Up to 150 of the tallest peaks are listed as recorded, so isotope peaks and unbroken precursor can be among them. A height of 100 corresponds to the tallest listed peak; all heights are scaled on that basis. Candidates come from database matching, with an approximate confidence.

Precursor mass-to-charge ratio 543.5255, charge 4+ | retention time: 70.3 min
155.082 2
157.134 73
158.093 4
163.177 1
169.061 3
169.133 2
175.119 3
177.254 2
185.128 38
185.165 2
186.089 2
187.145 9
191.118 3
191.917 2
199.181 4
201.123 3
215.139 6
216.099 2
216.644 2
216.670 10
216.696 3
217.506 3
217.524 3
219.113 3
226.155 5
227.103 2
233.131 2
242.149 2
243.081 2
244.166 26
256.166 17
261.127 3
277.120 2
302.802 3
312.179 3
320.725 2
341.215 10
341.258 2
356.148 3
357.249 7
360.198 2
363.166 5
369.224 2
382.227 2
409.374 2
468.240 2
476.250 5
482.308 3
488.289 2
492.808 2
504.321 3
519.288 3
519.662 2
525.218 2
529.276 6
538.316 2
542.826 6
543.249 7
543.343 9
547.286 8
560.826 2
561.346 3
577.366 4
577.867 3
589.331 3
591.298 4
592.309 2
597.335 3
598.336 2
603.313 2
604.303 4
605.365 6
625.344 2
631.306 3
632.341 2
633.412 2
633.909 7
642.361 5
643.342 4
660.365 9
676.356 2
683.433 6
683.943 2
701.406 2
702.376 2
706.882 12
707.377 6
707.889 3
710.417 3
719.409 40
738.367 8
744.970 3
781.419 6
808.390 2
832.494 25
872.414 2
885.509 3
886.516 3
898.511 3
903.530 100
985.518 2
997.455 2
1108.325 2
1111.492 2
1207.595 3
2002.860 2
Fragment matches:
y2 +PK	244.166
y3 +P	341.215
y4 +F	488.289
y6++ +FK	382.227
y10	1207.595
y10++	604.303
y13++ +FNF	808.390
b2 +NA	186.089
y2-H2O	226.155
b2-NH3	169.061
b11-H2O++	631.306
a2	158.093
Top candidate: NAELKFNFGEEEFKFPPK - highly likely, 90%
Mods: none
Molecular formula: C103H147N23O29
Precursor mass error: -0.3 ppm
Matched intensity: 10%
Backbone bonds with an ion: 7 of 17
Source protein: ATP-dependent RNA helicase DDX1 (Ddx1, Q91VR5)
Protein's organism: Mus musculus
Precursor neutral mass: 2170.073 Da
Order taken from the database: N1-A2, E3-K5, F6-F8, G9-E12, F13-K14, P17-K18

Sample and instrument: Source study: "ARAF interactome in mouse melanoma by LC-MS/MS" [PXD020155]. The origin of the sample is Mus musculus. The protein sample was treated with trypsin for digestion. How were the spectra acquired? On Q Exactive HF-X, using HCD.